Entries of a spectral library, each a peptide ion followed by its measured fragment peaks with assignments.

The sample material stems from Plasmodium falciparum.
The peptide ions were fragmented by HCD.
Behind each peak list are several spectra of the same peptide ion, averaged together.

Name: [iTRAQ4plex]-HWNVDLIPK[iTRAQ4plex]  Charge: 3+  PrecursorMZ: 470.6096
110.072 4 imm H
130.065 4
136.076 3
141.102 1
145.109 32 whole tag
159.092 5 imm W
169.098 2
175.119 1
179.065 5
181.069 3
182.073 3
183.150 2 int IP-CO
186.124 3 y2-NH3^2+
194.638 21 y2^2+
199.181 2
201.124 3 int DL-CO
211.145 1 int IP
214.119 1 int NV
215.104 1 int VD
228.183 7
229.119 1 int DL
230.199 1
234.629 1 b2^2+
244.166 1
246.194 3
254.174 2 a1
269.139 3
277.652 4
282.147 1
282.169 14 b1
284.104 1
289.213 2
291.216 73 y1
291.650 18 b3^2+
301.131 2 int WN
301.200 5
318.673 5
327.187 4
341.184 4 b4^2+
370.259 4 y2-H2O
386.266 5
388.269 100 y2
390.185 4 b5-NH3^2+
398.698 15 b5^2+
404.301 3
453.235 1
468.250 5 b2
498.201 1
501.354 2 y3
515.227 1 int WNVD
554.298 1 a3
582.293 13 b3
653.367 2 a4
665.289 1
675.274 1
681.362 7 b4
779.366 1 b5-NH3
794.385 1
796.389 31 b5
881.479 2 a6
909.474 5 b6
Match confidence: 99%

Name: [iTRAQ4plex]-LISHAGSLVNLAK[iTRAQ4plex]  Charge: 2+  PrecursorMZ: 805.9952
110.071 80 imm H
127.086 10
129.065 7
129.102 9
130.064 9
136.076 29
136.087 16
145.109 38 whole tag
153.102 19
154.086 23
158.092 7
175.119 11
181.108 14
209.103 14
230.198 9 a1
239.102 7
246.193 8
248.114 12
258.193 16 b1
291.215 100 y1
301.200 8
360.236 10
362.252 47 y2
371.277 10 b2
401.194 10
402.247 11
404.299 16
419.203 59
419.310 14
430.315 8 a3
440.299 37 b3-H2O
447.198 75
458.309 20 b3
475.335 16 y3
488.283 37
490.243 8
503.258 30
518.235 31
567.372 35 a4
568.831 9 b10^2+
575.258 25
577.355 34
589.378 54 y4
595.368 23 b4
605.374 26
617.327 12
620.857 11 y11^2+
633.310 13
642.802 8
651.806 44
666.406 21 b5
676.303 10
688.365 10
688.447 19 y5
704.299 23
745.382 31
792.445 12 b7-H2O
797.369 14
908.444 39
938.591 9
945.584 28 y8
1016.621 23 y9
1094.509 52
1165.549 21
Match confidence: 99%

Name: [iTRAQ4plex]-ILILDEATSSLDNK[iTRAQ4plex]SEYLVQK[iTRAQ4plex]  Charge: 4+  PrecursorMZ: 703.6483
136.076 38 imm Y
145.107 13 whole tag
145.113 9
171.077 8
173.092 6 int AT
217.082 6 int SE
228.182 8
229.119 11 int LD
245.077 22 int DE
258.194 12 b1
259.675 8 y3^2+
291.216 64 y1
358.162 6 int LDE
371.279 45 b2
401.265 27 y2-H2O
402.247 56 y2-NH3
419.275 65 y2
421.261 9
456.369 13 a3
456.781 11
484.363 92 b3
498.299 10
507.304 18
516.339 6
518.343 80 y3
527.818 7
532.810 10
541.815 12
576.325 7
597.447 45 b4
631.428 29 y4
641.886 11 y8^2+
697.907 7
698.407 7
698.907 46 y9^2+
710.471 6
712.474 100 b5
718.350 9
755.419 6
755.922 7
756.421 46 y10^2+
789.422 6
794.491 18 y5
812.963 30 y11^2+
839.519 6
841.518 84 b6
847.971 7 y12-NH3^2+
855.480 6
856.481 42 y12^2+
881.410 7
890.989 6 y13-H2O^2+
891.486 10 y13-NH3^2+
898.995 8
899.995 48 y13^2+
912.554 39 b7
923.533 6 y6
942.013 6 y14-NH3^2+
950.520 32 y14^2+
994.498 8
995.603 7
1000.543 8 b16-H2O^2+
1009.552 17 b16^2+
1091.081 6 b17^2+
1091.583 10 b17^2+ 13C
Match confidence: 99%

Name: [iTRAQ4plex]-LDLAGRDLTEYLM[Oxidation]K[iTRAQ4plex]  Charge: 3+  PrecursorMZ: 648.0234
110.072 4
136.076 13 imm Y
145.109 16 whole tag
159.092 3
173.519 3
175.108 3
183.150 7
187.145 6
211.145 5
212.104 3
215.139 4
229.155 15
230.199 5 a1
258.194 5 b1
291.216 20 y1
301.199 4
373.222 14 b2
374.252 17 y2-CH4SO
422.762 4
438.253 4 y2
443.248 11 b7^2+
479.303 4
486.306 4 b3
487.339 6 y3-CH4SO
522.818 3
548.325 4
550.318 4 b9^2+
551.337 3 y3
557.332 12
566.336 6
600.839 4
613.873 6
614.837 14 b10^2+
620.689 3
626.023 4
626.359 9
626.692 79 precursor-CH4SO^3+
627.026 100 precursor-CH4SO^3+ 13C
642.353 4 precursor-NH3^3+
650.402 6 y4-CH4SO
661.367 3
664.397 8
673.405 3
682.372 6
696.370 9 b11^2+
696.878 11 b11^2+ 13C
728.424 4
728.875 3
737.429 5
752.914 4 b12^2+
753.427 13 y12-CH4SO^2+
753.927 14 y12-CH4SO^2+ 13C
779.445 3 y5-CH4SO
785.425 4 y12^2+
785.927 5 y12^2+ 13C
810.942 15 y13-CH4SO^2+
842.940 4 y13^2+
843.442 10 y5
867.484 22 b7-H2O
867.984 27
899.482 8
899.984 10
934.414 5
1228.667 3 b10
Match confidence: 99%

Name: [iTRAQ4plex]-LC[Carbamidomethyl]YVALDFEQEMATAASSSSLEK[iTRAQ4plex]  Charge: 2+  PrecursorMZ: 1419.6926
136.076 7 imm Y
145.109 19 whole tag
230.198 9 a1
258.193 18 b1
291.215 50 y1
402.247 11 y2-H2O
418.225 47 b2
420.258 23 y2
490.279 24
533.342 14 y3
553.293 42 a3
581.288 100 b3
620.375 18 y4
652.362 20 a4
680.357 88 b4
707.407 16 y5
751.394 78 b5
794.439 18 y6
864.478 16 b6
881.471 26 y7
952.507 20 y8
979.505 31 b7
1023.544 16 y9
1124.593 14 y10
1126.581 5 b8
1195.630 11 y11
1326.671 6 y12
Match confidence: 99%